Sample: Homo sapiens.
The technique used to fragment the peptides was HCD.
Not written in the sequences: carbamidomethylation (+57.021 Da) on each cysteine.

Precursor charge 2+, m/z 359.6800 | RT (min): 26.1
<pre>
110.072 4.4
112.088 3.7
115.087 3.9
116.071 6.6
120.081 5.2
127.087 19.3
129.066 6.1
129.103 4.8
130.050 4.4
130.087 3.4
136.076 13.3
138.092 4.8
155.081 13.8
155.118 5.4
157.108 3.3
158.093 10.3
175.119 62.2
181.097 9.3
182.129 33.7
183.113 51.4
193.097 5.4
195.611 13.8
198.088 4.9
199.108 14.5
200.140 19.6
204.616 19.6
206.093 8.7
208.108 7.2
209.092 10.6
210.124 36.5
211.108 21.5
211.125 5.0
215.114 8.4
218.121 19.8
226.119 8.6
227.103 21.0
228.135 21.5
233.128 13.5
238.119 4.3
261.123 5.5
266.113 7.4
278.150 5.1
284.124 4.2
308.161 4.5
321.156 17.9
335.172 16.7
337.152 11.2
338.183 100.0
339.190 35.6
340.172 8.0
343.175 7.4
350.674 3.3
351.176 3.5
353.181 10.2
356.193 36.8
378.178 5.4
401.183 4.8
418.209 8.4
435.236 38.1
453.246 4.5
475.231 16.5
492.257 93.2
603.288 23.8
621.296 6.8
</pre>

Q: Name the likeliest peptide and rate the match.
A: PQ[Deamidated]GPYR
Confidence: confident
Lower-ranked matches: none

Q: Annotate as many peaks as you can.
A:
* 338.183 = y2
* 492.257 = y4
* 175.119 = y1
* 435.236 = y3
* 227.103 = b2
* 127.087 = internal GP-CO
* 321.156 = y2-NH3
* 475.231 = y4-NH3
* 199.108 = a2
* 155.081 = internal GP
* 233.128 = internal PY-CO
* 136.076 = immonium Y
* 209.092 = b2-H2O
* 158.093 = y1-NH3
* 418.209 = y3-NH3
* 266.113 = b3-H2O
* 621.296 = y5
* 261.123 = internal PY
* 238.119 = y4-NH3++
* 284.124 = b3
* 112.088 = immonium R-NH3
* 350.674 = precursor-H2O++
* 157.108 = y1-H2O

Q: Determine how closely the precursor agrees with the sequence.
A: Computed m/z 359.6796, giving +1.2 ppm error.

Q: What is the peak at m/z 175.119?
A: m/z 175.119 = y1; the last residue (R), charge 1+.

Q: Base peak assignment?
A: The peak at m/z 338.183 is the ion y2, which here means the last 2 residues (YR), charge 1+.